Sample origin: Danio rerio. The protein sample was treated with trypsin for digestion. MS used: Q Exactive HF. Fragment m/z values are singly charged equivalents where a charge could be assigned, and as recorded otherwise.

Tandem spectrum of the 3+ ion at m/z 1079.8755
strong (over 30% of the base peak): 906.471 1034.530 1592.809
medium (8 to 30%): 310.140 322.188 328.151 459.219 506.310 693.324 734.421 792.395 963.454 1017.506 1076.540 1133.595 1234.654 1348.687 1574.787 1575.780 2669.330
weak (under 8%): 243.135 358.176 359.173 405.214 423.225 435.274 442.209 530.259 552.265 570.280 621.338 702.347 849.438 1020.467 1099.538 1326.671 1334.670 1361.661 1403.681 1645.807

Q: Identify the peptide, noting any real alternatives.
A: ELPTEPPYTAYVGNLPFNTVQGDIDAIFR (confidence 99%)

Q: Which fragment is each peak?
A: 243.135 [b2] | 310.140 [int. PTE-H2O] | 322.188 [y2] | 328.151 [int. PTE] | 358.176 [int. PPY] | 359.173 [int. PFN] | 423.225 [b4-H2O] | 435.274 [y3] | 506.310 [y4] | 530.259 [int. PPYTA] | 552.265 [b5-H2O] | 570.280 [b5] | 621.338 [y5] | 693.324 [int. PPYTAY] | 734.421 [y6] | 849.438 [y7] | 906.471 [y8] | 1017.506 [y9-NH3] | 1034.530 [y9] | 1099.538 [b10] | 1133.595 [y10] | 1234.654 [y11] | 1334.670 [y24++] | 1348.687 [y12] | 1361.661 [b12] | 1574.787 [y14-H2O] | 1575.780 [y14-NH3] | 1592.809 [y14] | 1645.807 [b15]

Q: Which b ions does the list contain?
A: b2, b5, b10, b12 and b15.